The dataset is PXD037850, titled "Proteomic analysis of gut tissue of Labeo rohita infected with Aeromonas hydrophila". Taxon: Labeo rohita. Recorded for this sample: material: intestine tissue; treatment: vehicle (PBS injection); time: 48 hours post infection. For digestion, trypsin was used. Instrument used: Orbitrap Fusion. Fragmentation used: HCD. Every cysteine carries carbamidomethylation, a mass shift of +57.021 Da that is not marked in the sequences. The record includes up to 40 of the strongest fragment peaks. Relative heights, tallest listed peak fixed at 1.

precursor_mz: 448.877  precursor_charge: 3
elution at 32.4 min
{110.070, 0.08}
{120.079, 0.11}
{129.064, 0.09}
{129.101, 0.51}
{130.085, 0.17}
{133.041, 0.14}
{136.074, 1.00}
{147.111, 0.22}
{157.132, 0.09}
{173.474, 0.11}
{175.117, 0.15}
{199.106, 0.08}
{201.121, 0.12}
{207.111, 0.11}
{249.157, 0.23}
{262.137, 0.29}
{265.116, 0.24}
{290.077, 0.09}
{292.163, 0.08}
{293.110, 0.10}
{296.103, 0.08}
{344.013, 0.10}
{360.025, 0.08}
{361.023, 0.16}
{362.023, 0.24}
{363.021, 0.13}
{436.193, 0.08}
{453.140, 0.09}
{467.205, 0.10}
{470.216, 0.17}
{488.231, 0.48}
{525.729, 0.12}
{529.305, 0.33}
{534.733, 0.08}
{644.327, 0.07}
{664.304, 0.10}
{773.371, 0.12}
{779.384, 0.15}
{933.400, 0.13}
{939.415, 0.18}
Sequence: LYECYKPEDK
Estimated confidence: 0.99
Bond coverage: 6 of 9
Peaks accounted for:
- 136.07: immonium Y
- 129.10: y1-H2O
- 488.23: y4
- 262.14: y2
- 265.12: internal YE-CO
- 249.16: a2
- 147.11: y1
- 939.42: y7
- 470.22: y7²⁺
- 130.09: y1-NH3
- 779.38: y6
- 133.04: immonium C(cam)
- 525.73: y8-H2O²⁺
- 293.11: internal YE
- 290.08: internal EC
- 453.14: internal YEC
- 292.16: internal YK
- 534.73: y8²⁺